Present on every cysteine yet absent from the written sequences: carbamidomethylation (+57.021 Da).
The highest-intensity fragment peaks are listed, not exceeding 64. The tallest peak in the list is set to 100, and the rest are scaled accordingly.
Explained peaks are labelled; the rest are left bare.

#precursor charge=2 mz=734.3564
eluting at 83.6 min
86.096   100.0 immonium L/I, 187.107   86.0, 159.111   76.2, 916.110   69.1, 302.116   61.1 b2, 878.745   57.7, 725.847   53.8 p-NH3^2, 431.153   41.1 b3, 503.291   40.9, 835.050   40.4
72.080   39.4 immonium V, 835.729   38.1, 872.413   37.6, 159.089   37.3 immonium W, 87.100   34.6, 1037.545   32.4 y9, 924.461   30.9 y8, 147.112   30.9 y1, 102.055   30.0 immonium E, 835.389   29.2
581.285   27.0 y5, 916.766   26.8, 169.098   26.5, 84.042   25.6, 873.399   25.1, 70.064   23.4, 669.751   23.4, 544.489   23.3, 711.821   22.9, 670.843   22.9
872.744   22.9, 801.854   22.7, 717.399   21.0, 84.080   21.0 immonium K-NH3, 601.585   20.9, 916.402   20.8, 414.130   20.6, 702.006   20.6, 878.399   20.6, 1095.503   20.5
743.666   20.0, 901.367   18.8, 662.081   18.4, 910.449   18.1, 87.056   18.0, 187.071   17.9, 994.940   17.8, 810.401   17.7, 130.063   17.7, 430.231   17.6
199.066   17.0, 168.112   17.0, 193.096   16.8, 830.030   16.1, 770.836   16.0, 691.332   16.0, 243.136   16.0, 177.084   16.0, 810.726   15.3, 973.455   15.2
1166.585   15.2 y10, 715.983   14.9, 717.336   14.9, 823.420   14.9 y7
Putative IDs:
- WDELTELVDGYK [99%]
Mods: none
Formula: C67H98N14O23
Theoretical neutral mass: 1466.6929 Da
Error: +3.6 ppm
Explained intensity: 29%
Bonds covered: 6 of 11
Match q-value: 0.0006
Taxon: Haloferax mediterranei
Precursor neutral mass: 1466.698 Da
Order taken from the database: W1-D2, E6-L7, V8-Y11

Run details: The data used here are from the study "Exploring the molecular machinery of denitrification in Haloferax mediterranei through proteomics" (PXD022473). Source organism: Haloferax mediterranei ATCC 33500. Membrane pellet solubilised with Triton X-100, enriched by DEAE-Sepharose then Q-Sepharose; TCA precipitation, reduction, alkylation, trypsin in-solution digestion, C18 desalting; Agilent 1290 LC with AdvanceBio peptide mapping column, 6550 QTOF, positive ESI, Auto MS/MS top 20. Conditions of this sample: strain: R-4 (ATCC 33500); material: membrane fraction (detergent micelles); genotype: wild type; treatment: anaerobic with 50 mM nitrate (denitrifying); time: 6 days anaerobic incubation; medium: 20% salt water with 0.5% yeast extract; extract: Triton X-100 solubilised membrane proteins; method: reversed-phase peptide LC, positive ESI QTOF, Auto MS/MS. Peptides were generated by digestion with trypsin. Fragmentation method: CID.